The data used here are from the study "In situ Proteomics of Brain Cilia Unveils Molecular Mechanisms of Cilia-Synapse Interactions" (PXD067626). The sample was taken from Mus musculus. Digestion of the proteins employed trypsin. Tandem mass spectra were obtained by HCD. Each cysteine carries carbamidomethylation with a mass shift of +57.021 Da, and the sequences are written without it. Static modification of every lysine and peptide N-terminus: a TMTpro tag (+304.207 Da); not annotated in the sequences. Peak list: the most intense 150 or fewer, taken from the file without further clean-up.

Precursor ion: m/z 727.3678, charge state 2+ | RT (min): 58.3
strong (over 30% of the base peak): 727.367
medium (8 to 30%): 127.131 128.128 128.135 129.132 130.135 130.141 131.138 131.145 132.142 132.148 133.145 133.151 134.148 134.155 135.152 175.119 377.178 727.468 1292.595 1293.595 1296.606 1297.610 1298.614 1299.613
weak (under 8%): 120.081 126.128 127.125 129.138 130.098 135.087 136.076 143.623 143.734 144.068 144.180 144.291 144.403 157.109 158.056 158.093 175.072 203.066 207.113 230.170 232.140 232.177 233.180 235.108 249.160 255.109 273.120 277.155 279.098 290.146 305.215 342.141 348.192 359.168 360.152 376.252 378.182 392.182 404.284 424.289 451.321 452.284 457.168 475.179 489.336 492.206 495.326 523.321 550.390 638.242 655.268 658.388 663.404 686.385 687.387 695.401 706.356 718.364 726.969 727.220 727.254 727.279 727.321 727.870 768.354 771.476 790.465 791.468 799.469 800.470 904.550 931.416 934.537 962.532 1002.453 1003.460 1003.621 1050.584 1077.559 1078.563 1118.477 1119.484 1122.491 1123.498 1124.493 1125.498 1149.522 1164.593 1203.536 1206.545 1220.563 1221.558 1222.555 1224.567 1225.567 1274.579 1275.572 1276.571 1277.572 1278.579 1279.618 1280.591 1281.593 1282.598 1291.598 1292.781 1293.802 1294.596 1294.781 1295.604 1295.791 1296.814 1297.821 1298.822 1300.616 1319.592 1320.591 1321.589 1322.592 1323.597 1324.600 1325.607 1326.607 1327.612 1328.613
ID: FAYLYDSDR
Probability: 99%
Elemental formula: C61[13C]7H97N13[15N]2O20 | Theoretical neutral mass: 1452.7210 Da | Precursor error: +0.0 ppm | Backbone bonds with an ion: 8 of 8 | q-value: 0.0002 | From protein: Glutamate receptor 2 (Gria2, P23819) | Taxon: Mus musculus | Measured neutral mass: 1452.721 Da | Stretches of unproven order: none
Fragment ions: F immonium at 120.081, reporter at 126.128, reporter at 127.125, reporter at 127.131, reporter at 128.128, reporter at 128.135, reporter at 129.132, reporter at 129.138, reporter at 130.135, reporter at 130.141, reporter at 131.138, reporter at 131.145, reporter at 132.142, reporter at 132.148, reporter at 133.145, reporter at 133.151, reporter at 134.148, reporter at 134.155, reporter at 135.152, Y immonium at 136.076, y1-H2O at 157.109, y1-NH3 at 158.093, int DS-CO at 175.072, y1 at 175.119, int DS at 203.066, int AY-CO at 207.113, int AY at 235.108, int YL-CO at 249.160, y2-NH3 at 273.120, int YL at 277.155, int YD at 279.098, y2 at 290.146, tag ion at 305.215, int AYL at 348.192, y3-H2O at 359.168, y3-NH3 at 360.152, y3 at 377.178, y3 isotope at 378.182, int LYD at 392.182, a1 at 424.289, b1 at 452.284, y4-NH3 at 475.179, y4 at 492.206, a2 at 495.326, b2 at 523.321, y5-NH3 at 638.242, y5 at 655.268, a3 at 658.388, b3 at 686.385, b3 isotope at 687.387, precursor-H2O++ at 718.364, precursor++ at 727.367, precursor++ isotope at 727.870, y6 at 768.354, a4 at 771.476, b4 at 799.469, b4 isotope at 800.470, y7 at 931.416, a5 at 934.537, b5 at 962.532, y8 at 1002.453, y8 isotope at 1003.460, b6 at 1077.559, b6 isotope at 1078.563, b7 at 1164.593, b8 at 1279.618